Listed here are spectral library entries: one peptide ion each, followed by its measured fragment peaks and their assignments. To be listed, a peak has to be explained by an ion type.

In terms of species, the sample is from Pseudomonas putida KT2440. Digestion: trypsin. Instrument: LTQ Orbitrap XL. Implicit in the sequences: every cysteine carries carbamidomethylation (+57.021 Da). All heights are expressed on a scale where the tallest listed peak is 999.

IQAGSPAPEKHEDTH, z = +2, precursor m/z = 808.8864
156.077 658 y1+
225.122 95 b2-NH3+
242.150 836 b2+
257.124 435 y2+
313.185 112 b3+
580.766 104 y10++
638.256 101 y5+
688.316 326 y13++
743.830 118 y14-NH3++
799.884 316 precursor-H2O++
992.444 556 y8+
1160.535 999 y10+
1304.586 146 y12+
1360.637 177 b13+
1375.619 531 y13+
1461.678 42 b14+
Est. probability: 99%